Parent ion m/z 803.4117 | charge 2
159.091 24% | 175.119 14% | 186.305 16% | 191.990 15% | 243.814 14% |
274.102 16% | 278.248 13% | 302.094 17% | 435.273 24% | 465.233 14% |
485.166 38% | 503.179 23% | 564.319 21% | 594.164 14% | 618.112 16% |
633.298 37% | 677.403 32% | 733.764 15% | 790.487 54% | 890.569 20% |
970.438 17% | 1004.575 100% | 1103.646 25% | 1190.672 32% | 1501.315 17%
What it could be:
#1 [+42.0106]-GDSNSVDVILEFLR - very strong, 99%
Mods: acetylation on the N-terminus; Elemental formula: C70H112N18O25; Precursor error: +2.6 ppm; Source protein: Uncharacterized protein LOC107799464 isoform X1 (LOC107799464, A0A1S4ANN0); Position in protein: 2-15
Fragment assignments: 175.119 -> y1, 274.102 -> a3, 302.094 -> b3, 435.273 -> y3, 485.166 -> b5-H2O, 503.179 -> b5, 564.319 -> y4, 677.403 -> y5, 790.487 -> y6, 1004.575 -> y8, 1103.646 -> y9, 1190.672 -> y10

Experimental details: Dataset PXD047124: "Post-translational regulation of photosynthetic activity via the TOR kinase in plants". This sample is of Nicotiana benthamiana origin. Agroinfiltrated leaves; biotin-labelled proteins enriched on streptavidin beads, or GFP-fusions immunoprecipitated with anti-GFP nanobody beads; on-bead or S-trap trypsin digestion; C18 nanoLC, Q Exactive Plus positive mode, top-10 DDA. Experimental condition: material: leaf; treatment: biotin labelling; time: 30 min; extract: streptavidin enrichment of biotinylated proteins. Protease used: trypsin. Fragmented using HCD.